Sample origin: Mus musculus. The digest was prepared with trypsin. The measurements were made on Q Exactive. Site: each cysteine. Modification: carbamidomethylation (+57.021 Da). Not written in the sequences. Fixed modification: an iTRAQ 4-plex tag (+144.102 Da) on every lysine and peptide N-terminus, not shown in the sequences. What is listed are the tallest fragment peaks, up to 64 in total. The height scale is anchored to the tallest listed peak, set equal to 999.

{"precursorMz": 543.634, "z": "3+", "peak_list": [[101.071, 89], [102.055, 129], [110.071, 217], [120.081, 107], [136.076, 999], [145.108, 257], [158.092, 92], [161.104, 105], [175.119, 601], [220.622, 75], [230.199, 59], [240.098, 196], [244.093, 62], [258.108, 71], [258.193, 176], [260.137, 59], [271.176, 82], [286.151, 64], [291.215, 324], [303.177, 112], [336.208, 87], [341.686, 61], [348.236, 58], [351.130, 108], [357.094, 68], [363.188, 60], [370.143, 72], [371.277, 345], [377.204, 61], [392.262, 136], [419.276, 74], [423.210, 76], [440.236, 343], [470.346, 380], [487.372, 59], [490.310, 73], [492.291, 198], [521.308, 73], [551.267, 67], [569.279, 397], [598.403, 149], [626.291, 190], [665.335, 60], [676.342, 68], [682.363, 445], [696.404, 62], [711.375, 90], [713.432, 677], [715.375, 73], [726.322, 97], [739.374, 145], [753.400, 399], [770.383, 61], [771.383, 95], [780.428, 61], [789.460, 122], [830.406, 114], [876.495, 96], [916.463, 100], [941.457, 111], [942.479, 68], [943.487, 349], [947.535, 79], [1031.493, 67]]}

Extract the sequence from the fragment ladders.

The 3+ precursor ion, m/z 543.634, has neutral mass 1627.880 Da.

y ions, from the C-terminus, starting at water plus a proton (19.018):
y1 175.119: +156.101 = R
y2 303.177: +128.058 = Q
y3 440.236: +137.059 = H
y4 569.279: +129.043 = E
y5 682.363: +113.084 = L/I
y6 753.400: +71.037 = A
y7 916.463: +163.063 = Y
y8 1031.493: +115.030 = D
Intact peptide (MH+) less the final y ion: 597.39 = an unresolved gap

b series, read from the N-terminus, starting from a proton (1.007):
b1 258.193: +257.186 = L/I with the terminal +144.10
b2 371.277: +113.084 = L/I
b3 470.346: +99.069 = V
b4 598.403: +128.057 = Q
b5 713.432: +115.029 = D
b6 876.495: +163.063 = Y
b7 947.535: +71.040 = A

The spectrum is assigned to LIVQDYALEHQR, calculated mass 1627.880 Da. The mass differences alone cannot distinguish L from I.

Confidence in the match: 99%
Peak assignments: Imm-Q = 101.07; Imm-E = 102.06; Imm-H = 110.07; Imm-Y = 136.08; intact tag = 145.11; y1-NH3 = 158.09; y1 = 175.12; y3^2+ = 220.62; a1 = 230.20; int(QD) = 244.09; b1 = 258.19; y2-NH3 = 286.15; y2 = 303.18; y5^2+ = 341.69; b2 = 371.28; y6^2+ = 377.20; y3-NH3 = 423.21; y3 = 440.24; b3 = 470.35; y4-H2O = 551.27; y4 = 569.28; b4 = 598.40; y5-NH3 = 665.34; y5 = 682.36; b5-NH3 = 696.40; b5 = 713.43; y6 = 753.40; b6 = 876.50; y7 = 916.46; b7 = 947.54; y8 = 1031.49